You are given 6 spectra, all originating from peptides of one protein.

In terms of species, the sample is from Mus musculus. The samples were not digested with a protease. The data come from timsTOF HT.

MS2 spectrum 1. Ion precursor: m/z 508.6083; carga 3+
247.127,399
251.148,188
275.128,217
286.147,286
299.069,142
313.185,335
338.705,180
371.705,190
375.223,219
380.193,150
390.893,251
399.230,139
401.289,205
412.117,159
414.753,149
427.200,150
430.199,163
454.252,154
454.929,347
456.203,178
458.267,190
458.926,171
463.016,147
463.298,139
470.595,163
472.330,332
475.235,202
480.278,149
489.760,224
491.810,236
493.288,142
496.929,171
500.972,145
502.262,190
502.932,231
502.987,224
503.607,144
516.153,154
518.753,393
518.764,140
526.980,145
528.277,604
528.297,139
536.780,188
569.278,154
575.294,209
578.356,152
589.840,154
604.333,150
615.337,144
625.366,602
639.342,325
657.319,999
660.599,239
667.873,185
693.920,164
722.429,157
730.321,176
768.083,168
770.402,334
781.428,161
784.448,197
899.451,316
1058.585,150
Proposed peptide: RELEELEHLKLD
Assignment confidence: confident
Assigned peaks: y2 (247.127); y3 (375.223); y5 (625.366); y5^2+ (313.185); b2 (286.147); b3 (399.230); b4 (528.277); b5 (657.319); b6 (770.402); b7 (899.451); b8^2+ (518.753); b9^2+ (575.294); b10^2+ (639.342); y8-H2O^2+ (489.760); prec-NH3^3+ (502.932); int(LEH) (380.193)

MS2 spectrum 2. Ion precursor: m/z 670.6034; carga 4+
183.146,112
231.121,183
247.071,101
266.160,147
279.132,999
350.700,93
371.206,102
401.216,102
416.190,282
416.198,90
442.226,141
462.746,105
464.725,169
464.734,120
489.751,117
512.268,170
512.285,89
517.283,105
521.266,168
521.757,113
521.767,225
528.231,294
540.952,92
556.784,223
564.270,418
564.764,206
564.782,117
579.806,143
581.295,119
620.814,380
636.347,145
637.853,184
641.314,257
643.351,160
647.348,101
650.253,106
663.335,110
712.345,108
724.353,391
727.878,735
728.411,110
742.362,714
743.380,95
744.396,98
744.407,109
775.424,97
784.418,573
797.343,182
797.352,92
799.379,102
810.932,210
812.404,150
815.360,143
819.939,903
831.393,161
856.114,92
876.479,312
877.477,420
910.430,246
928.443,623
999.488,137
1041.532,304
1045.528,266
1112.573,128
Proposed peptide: IPTAEETWLALLTIMDHTVKHPY
Assignment confidence: confident
Assigned peaks: y2 (279.132); y3 (416.190); y5 (643.351); y6 (744.407); y9^2+ (564.270); y10^2+ (620.814); y12^2+ (727.878); y13^2+ (784.418); y14^2+ (819.939); y15^2+ (876.479); y22^3+ (856.114); b5 (512.268); b6 (641.314); b7 (742.362); b8 (928.443); b9 (1041.532); b10 (1112.573); y8-H2O^2+ (489.751); y13-H2O^2+ (775.424); y14-H2O^2+ (810.932); b7-H2O (724.353); b8-H2O (910.430); a2 (183.146); int(KH) (266.160); int(WLA) (371.206); int(TWL) (401.216); int(PTAEE) (528.231)

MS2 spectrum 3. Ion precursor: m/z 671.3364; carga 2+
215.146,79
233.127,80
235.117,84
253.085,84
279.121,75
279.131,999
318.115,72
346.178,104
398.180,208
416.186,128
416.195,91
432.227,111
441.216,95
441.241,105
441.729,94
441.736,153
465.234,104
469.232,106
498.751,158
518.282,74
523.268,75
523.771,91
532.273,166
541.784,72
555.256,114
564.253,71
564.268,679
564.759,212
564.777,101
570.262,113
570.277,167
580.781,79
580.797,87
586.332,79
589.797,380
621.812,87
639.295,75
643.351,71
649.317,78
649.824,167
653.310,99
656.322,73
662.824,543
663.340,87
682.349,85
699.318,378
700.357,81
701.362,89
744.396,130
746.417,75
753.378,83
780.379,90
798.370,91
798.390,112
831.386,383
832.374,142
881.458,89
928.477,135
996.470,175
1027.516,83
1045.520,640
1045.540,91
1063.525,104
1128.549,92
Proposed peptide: TIMDHTVKHPY
Assignment confidence: confident
Assigned peaks: y2 (279.131); y3 (416.195); y5 (643.351); y6 (744.396); y7 (881.458); y7^2+ (441.241); y8^2+ (498.751); y9^2+ (564.268); b3 (346.178); b6 (699.318); b7 (798.390); b9 (1063.525); b9^2+ (532.273); b10^2+ (580.797); y3-H2O (398.180); y7-H2O^2+ (432.227); y9-H2O^2+ (555.256); b7-H2O (780.379); b9-H2O (1045.520); b9-H2O^2+ (523.268); prec-NH3^2+ (662.824); int(HP) (235.117); b9-H2O^2+ iso1 (523.771)

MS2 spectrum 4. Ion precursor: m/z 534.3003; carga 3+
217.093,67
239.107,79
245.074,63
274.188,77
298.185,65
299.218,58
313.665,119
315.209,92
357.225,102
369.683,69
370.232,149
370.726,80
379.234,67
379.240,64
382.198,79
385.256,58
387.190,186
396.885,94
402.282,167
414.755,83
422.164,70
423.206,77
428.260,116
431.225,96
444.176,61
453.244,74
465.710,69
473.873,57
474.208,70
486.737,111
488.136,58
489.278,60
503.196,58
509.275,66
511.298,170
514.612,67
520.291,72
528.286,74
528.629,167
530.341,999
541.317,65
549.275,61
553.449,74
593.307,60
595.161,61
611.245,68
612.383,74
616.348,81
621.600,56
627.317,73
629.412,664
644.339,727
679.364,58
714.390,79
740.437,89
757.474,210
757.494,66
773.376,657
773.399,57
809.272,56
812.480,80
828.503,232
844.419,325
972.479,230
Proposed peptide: RISATDEAQVQKVR
Assignment confidence: confident
Assigned peaks: y2 (274.188); y3 (402.282); y4 (530.341); y5 (629.412); y5^2+ (315.209); y6 (757.474); y6^2+ (379.240); y7 (828.503); y7^2+ (414.755); b3 (357.225); b4 (428.260); b6 (644.339); b7 (773.376); b7^2+ (387.190); b8 (844.419); b9 (972.479); b9^2+ (486.737); y3-NH3 (385.256); y5-NH3 (612.383); y6-NH3 (740.437); y6-NH3^2+ (370.726); y13-NH3^2+ (714.390); b5-H2O (511.298); b6-NH3 (627.317); b6-H2O^2+ (313.665); prec-H2O^3+ (528.286); prec-NH3^3+ (528.629); int(DEAQ) (444.176)

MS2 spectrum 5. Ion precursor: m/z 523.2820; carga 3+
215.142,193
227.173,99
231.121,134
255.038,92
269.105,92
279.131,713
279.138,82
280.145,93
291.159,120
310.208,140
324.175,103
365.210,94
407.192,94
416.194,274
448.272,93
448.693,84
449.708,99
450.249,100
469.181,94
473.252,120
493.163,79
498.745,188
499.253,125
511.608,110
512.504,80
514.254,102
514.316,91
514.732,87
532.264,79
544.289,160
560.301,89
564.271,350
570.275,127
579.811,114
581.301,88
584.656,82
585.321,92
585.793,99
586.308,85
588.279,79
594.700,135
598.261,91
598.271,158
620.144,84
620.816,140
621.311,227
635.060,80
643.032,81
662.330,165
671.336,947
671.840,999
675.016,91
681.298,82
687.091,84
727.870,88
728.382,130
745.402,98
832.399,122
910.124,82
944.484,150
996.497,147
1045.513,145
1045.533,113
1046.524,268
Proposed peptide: LLTIMDHTVKHPY
Assignment confidence: confident
Assigned peaks: y2 (279.131); y3 (416.194); y4 (544.289); y8 (996.497); y8^2+ (498.745); y9^2+ (564.271); y10^2+ (620.816); y11^2+ (671.336); y12^2+ (727.870); b2 (227.173); y11-H2O^2+ (662.330); b3-H2O (310.208); y11^2+ iso1 (671.840)

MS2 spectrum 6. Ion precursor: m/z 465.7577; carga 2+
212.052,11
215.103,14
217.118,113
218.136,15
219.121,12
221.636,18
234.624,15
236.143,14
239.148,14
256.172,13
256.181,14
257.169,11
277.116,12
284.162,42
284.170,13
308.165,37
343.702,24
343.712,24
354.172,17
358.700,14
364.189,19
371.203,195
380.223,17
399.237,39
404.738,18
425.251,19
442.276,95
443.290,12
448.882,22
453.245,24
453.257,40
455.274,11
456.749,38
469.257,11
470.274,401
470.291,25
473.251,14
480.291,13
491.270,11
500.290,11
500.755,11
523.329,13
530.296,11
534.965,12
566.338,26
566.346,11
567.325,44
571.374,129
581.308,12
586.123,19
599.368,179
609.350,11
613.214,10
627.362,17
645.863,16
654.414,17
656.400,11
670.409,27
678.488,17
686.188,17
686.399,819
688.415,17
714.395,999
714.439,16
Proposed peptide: DVRVPFPT
Assignment confidence: fairly confident
Assigned peaks: y2 (217.118); y3 (364.189); b2 (215.103); b3 (371.203); b4 (470.274); b5 (567.325); b5^2+ (284.162); b6 (714.395); y7-H2O^2+ (399.237); b3-NH3 (354.172); b4-NH3 (453.245); a4 (442.276); a6 (686.399); prec-H2O^2+ (456.749)

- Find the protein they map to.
  Carboxypeptidase A1 (Cpa1, Q7TPZ8).

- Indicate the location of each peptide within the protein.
  RISATDEAQVQKVR (27-40), RELEELEHLKLD (40-51), DVRVPFPT (64-71), IPTAEETWLALLTIMDHTVKHPY (397-419), LLTIMDHTVKHPY (407-419), TIMDHTVKHPY (409-419).

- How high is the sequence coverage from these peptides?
  A total of 56 of 419 residues (13%).